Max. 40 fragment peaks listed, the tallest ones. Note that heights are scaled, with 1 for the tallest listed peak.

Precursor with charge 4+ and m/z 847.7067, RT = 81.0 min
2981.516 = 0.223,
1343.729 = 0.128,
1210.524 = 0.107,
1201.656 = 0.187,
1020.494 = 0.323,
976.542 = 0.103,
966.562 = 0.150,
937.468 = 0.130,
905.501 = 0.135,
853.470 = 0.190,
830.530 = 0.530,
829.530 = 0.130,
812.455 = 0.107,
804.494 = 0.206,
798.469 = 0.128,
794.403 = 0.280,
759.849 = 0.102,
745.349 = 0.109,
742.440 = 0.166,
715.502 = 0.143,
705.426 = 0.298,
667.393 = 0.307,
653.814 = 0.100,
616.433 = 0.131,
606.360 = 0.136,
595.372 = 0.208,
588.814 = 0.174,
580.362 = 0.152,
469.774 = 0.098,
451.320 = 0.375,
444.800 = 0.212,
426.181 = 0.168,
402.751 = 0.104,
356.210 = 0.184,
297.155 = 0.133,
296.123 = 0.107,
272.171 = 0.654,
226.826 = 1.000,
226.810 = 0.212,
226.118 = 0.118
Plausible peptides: {"[+304.2071]-IGMVVDQELLITGTPDETK[+304.2071]NHTDPR": 0.60}
Neutral mass: 3386.798 Da
Fragment ions: 272.171 -> y2 | 606.360 -> b3 | 705.426 -> b4 | 804.494 -> b5

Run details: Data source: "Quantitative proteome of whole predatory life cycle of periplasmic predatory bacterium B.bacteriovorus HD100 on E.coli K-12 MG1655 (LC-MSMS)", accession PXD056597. The biological source of the sample is Bdellovibrio bacteriovorus HD100. Sample details: strain: HD100 and K-12 MG1655; material: cell pellet; genotype: wild type; medium: Ca/HEPES buffer. The enzyme used for digestion was trypsin. Measurements were performed with Orbitrap Fusion Lumos as the instrument.